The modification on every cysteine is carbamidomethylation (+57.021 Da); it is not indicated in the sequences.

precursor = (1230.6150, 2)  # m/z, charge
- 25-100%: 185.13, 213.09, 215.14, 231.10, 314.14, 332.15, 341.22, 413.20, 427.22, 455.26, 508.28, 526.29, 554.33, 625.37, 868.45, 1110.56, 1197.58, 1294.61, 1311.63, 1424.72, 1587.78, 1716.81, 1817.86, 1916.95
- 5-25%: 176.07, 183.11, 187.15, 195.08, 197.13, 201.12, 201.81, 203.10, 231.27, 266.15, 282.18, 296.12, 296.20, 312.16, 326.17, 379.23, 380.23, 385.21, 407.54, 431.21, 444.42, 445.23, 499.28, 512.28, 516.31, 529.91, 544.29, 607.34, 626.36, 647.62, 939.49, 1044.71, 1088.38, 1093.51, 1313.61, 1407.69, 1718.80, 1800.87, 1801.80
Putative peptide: LTETVVTEYLNSGNANEAVNGVR(+10.01)
P(correct): 0.99
Modified residues: a heavy SILAC label on R23
Chemical formula: C97[13C]6H168N26[15N]4O39
Precursor mass error: -0.5 ppm
Bond coverage: 18 of 22
From protein: Eukaryotic translation initiation factor 4 gamma 2 (EIF4G2, P78344)
Residues: 547-569
Organism: Homo sapiens
Precursor neutral mass: 2459.215 Da
Residues the ladder does not order: L1-T2, E3-T4, N16-E17, G21-V22
Peaks accounted for:
internal TV-H2O	183.11
y1+	185.13
a2+	187.15
b2-H2O+	197.13
internal TV	201.12
internal TE-CO	203.10
internal TE-H2O	213.09
b2+	215.14
internal TE	231.10
internal TET-H2O	314.14
b3-H2O+	326.17
internal TET	332.15
y3+	341.22
b4-H2O+	427.22
internal TETV	431.21
b4+	445.23
y4+	455.26
a5+	516.31
b5-H2O+	526.29
b5+	544.29
y5+	554.33
y6+	625.37
y8+	868.45
y9+	939.49
y11-NH3+	1093.51
y11+	1110.56
y12+	1197.58
y13-NH3+	1294.61
y13+	1311.63
b13+	1407.69
y14+	1424.72
y15+	1587.78
y16+	1716.81
y17-NH3+	1800.87
y17+	1817.86
y18+	1916.95

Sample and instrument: The sample analysed here came from Homo sapiens. Sample details: strain: HEK293; material: cells; extract: streptavidin pulldown; silac mix: light naive cells vs heavy SBP-tagged eIF4A1-expressing cells. Protein cleavage by trypsin. The experiment used Q Exactive as its mass spectrometer.